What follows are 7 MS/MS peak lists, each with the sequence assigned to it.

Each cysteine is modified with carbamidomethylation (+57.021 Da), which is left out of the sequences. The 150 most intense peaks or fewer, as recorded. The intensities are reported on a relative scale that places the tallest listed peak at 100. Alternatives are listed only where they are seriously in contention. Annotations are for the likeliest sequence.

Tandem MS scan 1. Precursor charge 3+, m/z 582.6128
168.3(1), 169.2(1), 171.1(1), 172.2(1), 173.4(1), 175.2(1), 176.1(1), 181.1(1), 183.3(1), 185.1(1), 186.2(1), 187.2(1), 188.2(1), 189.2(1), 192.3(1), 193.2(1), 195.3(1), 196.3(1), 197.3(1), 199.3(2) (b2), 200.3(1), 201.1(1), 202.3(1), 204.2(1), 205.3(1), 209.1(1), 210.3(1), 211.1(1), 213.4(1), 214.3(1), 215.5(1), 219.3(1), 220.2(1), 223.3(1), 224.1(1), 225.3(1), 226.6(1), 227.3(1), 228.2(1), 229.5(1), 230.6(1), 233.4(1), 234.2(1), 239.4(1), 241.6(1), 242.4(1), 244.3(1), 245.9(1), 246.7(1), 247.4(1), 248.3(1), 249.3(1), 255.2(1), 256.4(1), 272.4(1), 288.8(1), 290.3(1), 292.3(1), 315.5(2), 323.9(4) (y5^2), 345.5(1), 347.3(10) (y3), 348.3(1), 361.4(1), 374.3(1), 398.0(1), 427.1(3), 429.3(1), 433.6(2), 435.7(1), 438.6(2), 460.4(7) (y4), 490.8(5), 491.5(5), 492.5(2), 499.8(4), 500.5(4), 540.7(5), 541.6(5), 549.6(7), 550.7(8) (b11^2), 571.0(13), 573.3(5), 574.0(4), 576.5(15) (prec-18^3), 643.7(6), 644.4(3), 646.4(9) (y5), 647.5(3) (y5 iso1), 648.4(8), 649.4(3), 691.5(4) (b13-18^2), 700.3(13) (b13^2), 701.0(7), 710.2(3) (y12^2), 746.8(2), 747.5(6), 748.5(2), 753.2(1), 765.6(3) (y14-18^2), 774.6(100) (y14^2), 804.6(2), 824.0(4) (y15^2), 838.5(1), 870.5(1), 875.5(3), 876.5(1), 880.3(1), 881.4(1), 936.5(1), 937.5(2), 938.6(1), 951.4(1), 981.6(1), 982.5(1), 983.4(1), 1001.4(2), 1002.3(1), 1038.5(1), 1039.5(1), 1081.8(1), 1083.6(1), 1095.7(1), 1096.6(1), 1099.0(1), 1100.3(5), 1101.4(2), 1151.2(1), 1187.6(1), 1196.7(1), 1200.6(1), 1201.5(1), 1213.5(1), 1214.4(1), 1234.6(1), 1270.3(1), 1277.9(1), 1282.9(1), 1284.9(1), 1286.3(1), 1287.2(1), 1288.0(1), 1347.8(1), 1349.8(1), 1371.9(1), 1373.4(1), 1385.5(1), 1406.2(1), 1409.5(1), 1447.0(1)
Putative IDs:
1) VVGADGHDYSVWIGDR (90%)
Elemental formula: C77H112N22O25 | Precursor mass error: -0.2 ppm | Share of listed intensity explained: 55% | Bonds covered: 6 of 15 | Source protein: Carboxysome assembly protein CcmM (ccmM, O30711)

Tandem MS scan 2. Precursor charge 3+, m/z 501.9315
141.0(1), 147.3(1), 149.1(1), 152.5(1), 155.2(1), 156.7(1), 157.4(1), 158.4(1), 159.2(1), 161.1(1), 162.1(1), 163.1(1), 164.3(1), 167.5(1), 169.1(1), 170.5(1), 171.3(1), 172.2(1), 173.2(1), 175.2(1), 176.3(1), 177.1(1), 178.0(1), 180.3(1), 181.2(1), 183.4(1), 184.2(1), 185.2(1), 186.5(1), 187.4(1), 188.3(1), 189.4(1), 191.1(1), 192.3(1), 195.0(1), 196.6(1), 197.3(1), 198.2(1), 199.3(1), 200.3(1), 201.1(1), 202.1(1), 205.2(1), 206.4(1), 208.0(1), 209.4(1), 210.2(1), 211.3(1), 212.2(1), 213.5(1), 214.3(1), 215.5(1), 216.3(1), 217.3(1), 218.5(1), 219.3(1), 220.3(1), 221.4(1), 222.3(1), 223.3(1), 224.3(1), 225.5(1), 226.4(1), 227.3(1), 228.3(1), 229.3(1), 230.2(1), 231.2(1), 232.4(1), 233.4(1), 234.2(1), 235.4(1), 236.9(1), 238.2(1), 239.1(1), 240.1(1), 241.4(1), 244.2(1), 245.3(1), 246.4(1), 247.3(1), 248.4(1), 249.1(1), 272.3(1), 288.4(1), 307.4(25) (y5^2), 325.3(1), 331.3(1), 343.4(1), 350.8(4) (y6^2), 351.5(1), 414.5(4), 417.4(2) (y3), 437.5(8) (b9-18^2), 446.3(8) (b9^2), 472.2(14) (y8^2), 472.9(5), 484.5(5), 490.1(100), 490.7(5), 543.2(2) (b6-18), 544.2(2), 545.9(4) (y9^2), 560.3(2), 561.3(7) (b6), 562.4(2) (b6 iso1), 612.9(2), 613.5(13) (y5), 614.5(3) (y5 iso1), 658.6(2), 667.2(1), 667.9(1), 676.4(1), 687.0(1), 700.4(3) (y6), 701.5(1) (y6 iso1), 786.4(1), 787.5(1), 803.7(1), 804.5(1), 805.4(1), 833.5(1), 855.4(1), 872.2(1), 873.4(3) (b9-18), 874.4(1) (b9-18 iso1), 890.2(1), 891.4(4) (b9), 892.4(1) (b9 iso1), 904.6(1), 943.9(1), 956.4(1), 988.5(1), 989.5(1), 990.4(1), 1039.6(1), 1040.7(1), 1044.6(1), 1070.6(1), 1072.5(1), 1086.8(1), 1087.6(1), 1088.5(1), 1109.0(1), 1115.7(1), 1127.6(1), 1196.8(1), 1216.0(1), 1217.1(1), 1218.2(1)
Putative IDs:
1) LGTAAFDQSPVELR (90%)
Elemental formula: C66H106N18O22 | Precursor mass error: -0.2 ppm | Share of listed intensity explained: 42% | Bonds covered: 5 of 13 | Source protein: Phycobilisome 32.3 kDa linker polypeptide, phycocyanin-associated, rod (cpcC, Q05237)

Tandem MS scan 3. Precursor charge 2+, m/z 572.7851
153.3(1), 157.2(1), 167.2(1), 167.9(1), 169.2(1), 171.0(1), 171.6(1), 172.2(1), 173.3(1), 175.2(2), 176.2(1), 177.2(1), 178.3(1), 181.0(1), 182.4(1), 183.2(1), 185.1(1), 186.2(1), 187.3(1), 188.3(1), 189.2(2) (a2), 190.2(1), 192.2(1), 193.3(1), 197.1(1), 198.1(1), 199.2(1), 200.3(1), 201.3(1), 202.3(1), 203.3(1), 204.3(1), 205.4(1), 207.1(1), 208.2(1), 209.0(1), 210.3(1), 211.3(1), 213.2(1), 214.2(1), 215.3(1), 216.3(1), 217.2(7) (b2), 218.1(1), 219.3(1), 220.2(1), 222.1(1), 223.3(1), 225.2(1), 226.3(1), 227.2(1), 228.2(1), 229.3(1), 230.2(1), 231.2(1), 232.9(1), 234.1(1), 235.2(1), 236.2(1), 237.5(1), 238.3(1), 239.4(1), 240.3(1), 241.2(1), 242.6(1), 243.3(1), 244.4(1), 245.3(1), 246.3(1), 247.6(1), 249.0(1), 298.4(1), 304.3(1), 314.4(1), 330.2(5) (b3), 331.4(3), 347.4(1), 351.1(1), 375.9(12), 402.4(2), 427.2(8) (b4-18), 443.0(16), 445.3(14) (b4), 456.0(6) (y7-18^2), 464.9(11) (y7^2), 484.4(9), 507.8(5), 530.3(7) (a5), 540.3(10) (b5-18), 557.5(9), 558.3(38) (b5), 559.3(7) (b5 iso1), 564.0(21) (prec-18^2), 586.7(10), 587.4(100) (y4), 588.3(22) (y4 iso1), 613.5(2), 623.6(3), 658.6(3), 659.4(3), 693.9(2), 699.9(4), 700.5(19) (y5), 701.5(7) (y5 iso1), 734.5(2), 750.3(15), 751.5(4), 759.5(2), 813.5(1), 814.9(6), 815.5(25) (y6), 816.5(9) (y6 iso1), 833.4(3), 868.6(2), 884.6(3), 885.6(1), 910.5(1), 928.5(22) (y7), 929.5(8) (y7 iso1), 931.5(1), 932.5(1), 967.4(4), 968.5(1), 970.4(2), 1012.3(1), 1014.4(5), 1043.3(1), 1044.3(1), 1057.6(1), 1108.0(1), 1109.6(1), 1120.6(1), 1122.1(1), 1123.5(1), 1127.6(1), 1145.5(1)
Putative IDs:
1) TDLDLPWER (99%)
Elemental formula: C51H77N13O17 | Precursor mass error: -0.3 ppm | Share of listed intensity explained: 69% | Bonds covered: 4 of 8 | Source protein: S-adenosylmethionine synthase (metK, B1XPB0)

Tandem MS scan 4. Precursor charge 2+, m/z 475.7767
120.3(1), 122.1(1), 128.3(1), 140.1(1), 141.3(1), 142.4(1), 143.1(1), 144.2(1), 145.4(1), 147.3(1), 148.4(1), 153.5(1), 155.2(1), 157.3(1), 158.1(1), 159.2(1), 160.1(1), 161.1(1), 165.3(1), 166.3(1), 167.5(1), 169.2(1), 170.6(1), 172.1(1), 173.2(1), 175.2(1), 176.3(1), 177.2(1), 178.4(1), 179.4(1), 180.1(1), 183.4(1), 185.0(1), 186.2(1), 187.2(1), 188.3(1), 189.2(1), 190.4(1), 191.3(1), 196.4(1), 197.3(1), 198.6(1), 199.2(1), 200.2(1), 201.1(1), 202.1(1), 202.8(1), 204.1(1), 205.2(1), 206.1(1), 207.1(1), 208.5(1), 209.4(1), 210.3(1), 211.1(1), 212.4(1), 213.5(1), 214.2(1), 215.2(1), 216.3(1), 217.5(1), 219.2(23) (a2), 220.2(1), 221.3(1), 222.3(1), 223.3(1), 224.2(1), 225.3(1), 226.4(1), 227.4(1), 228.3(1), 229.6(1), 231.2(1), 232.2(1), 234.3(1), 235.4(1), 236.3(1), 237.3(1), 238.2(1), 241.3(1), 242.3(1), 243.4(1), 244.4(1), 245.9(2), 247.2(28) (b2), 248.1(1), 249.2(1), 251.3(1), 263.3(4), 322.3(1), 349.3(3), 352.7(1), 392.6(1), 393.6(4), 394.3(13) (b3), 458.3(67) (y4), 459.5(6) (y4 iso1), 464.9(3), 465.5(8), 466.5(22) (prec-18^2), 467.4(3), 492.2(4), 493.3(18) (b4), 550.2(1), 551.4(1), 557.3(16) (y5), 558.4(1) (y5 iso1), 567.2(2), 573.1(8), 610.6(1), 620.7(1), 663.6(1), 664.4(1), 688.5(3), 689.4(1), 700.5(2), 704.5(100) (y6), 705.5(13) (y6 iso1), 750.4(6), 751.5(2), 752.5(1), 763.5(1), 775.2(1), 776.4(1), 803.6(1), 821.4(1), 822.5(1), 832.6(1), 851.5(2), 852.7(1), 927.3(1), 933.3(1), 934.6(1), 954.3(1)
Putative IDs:
1) VFFVPVSR (99%)
Elemental formula: C47H71N11O10 | Precursor mass error: +0.3 ppm | Share of listed intensity explained: 79% | Bonds covered: 3 of 7 | Source protein: Phycobilisome 32.3 kDa linker polypeptide, phycocyanin-associated, rod (cpcC, Q05237)

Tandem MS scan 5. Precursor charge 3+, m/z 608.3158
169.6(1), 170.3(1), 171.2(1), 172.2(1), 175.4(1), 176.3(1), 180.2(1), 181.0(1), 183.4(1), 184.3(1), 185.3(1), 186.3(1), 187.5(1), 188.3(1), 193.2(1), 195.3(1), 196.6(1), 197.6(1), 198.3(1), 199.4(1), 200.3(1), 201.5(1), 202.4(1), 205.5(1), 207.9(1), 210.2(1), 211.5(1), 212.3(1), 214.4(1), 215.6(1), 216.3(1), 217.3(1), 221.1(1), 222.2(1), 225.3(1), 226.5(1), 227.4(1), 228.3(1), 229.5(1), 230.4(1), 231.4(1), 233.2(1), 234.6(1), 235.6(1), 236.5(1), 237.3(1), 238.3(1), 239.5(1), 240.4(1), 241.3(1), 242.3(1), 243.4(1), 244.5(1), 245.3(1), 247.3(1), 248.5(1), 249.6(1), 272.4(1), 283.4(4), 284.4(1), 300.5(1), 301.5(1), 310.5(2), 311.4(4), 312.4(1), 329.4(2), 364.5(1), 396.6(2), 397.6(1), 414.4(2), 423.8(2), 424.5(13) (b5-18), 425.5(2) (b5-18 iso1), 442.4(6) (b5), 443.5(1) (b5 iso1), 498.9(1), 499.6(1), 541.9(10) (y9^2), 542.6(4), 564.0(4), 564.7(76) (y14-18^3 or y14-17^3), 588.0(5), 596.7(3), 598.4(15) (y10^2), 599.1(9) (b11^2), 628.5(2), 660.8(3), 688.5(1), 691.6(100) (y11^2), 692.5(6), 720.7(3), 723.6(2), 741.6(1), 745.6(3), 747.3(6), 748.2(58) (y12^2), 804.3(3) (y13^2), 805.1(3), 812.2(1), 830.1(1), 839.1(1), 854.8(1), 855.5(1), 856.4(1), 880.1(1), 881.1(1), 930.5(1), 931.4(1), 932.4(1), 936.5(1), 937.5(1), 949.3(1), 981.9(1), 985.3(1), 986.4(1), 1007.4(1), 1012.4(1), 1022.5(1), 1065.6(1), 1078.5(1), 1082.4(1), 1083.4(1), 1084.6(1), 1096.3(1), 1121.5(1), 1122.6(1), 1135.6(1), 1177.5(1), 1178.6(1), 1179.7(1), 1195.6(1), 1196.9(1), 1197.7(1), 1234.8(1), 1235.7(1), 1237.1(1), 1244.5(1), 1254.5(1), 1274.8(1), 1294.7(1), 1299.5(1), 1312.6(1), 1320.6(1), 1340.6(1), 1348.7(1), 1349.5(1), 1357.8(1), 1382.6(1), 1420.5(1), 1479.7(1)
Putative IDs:
1) GGTLLWIPEETHEVNK (90%)
Elemental formula: C82H127N21O26 | Precursor mass error: -0.3 ppm | Share of listed intensity explained: 79% | Bonds covered: 6 of 15

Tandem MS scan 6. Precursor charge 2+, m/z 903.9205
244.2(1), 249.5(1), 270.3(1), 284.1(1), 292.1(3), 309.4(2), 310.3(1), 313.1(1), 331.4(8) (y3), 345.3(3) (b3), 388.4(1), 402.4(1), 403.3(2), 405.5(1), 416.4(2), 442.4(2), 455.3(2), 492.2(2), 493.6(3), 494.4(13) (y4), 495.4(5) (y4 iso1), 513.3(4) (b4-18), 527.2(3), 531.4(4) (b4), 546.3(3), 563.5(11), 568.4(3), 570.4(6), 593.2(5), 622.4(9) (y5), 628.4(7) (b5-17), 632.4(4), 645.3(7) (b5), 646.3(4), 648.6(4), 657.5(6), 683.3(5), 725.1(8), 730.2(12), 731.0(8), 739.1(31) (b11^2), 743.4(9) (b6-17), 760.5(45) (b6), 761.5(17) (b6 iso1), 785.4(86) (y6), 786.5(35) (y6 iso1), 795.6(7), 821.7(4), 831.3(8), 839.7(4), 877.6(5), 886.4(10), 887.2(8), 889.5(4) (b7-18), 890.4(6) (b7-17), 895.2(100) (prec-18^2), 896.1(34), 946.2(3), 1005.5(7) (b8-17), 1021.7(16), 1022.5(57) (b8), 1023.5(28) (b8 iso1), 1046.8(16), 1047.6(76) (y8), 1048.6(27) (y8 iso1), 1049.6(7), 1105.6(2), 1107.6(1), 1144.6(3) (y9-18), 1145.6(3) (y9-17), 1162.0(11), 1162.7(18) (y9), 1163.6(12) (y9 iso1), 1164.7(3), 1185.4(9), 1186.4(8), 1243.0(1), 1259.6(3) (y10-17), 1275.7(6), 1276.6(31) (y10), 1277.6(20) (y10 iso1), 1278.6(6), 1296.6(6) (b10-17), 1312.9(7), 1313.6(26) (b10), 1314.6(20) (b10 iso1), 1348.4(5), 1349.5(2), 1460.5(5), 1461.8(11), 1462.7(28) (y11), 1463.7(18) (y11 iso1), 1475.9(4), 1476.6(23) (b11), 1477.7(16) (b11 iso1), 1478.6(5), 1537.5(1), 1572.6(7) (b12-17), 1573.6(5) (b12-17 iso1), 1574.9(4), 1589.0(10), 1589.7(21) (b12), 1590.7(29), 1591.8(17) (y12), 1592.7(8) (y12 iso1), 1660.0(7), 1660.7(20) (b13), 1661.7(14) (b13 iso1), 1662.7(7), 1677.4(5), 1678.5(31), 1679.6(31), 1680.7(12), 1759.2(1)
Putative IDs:
1) KSEWNDFDYQYIAK (99%)
Elemental formula: C84H115N19O26 | Precursor mass error: +0.2 ppm | Share of listed intensity explained: 67% | Bonds covered: 11 of 13 | Source protein: NAD(P)H-quinone oxidoreductase subunit H (ndhH, Q8KX37)

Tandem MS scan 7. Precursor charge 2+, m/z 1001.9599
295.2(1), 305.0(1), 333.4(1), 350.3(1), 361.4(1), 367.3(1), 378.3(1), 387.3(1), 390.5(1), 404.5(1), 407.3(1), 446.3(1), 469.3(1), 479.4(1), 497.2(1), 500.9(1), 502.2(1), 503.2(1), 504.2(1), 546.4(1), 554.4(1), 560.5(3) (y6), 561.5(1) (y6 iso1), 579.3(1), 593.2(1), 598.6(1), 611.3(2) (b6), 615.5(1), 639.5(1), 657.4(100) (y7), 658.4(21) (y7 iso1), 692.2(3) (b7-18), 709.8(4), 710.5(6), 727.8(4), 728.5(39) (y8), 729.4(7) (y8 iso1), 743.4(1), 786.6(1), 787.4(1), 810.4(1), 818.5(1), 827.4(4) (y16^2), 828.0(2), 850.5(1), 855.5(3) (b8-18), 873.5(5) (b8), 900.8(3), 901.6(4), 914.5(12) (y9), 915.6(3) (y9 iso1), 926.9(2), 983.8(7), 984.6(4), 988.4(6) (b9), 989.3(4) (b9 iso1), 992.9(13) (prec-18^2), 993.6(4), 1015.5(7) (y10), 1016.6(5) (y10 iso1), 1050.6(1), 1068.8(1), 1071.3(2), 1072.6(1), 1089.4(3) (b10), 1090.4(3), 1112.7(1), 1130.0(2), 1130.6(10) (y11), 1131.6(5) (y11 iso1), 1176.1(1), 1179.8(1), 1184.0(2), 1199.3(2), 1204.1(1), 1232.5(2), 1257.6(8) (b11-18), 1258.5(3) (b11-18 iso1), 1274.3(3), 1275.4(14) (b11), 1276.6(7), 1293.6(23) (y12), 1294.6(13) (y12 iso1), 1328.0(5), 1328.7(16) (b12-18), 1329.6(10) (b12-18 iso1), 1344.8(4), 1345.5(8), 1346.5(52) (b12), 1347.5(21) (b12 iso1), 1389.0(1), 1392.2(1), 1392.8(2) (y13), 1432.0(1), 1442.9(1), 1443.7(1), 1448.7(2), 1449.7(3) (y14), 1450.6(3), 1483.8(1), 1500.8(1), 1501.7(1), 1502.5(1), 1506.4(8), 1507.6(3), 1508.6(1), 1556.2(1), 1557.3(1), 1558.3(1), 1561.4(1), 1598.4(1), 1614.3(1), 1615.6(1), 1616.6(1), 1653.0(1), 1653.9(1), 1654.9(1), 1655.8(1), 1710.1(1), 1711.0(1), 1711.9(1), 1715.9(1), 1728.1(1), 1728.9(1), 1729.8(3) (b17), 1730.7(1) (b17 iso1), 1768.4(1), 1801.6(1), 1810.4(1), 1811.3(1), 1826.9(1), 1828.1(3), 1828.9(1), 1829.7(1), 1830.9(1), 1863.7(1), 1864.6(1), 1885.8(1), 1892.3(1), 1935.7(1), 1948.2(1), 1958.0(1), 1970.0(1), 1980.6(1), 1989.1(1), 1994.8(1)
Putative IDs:
1) AMFFGGVYDTWAPGGGDVR (99%)
Elemental formula: C92H127N23O26S | Precursor mass error: +0.5 ppm | Share of listed intensity explained: 73% | Bonds covered: 11 of 18 | Source protein: Photosystem II CP43 reaction center protein (psbC, A0A2P7EFJ6)

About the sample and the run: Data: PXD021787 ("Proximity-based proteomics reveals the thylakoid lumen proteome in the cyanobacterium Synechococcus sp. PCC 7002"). Species in the dataset: Synechococcus sp. and Picosynechococcus sp. PCC 7002. Protease: trypsin. The peptides were measured on Q Exactive HF-X. Fragment m/z values are accurate only to about 0.5.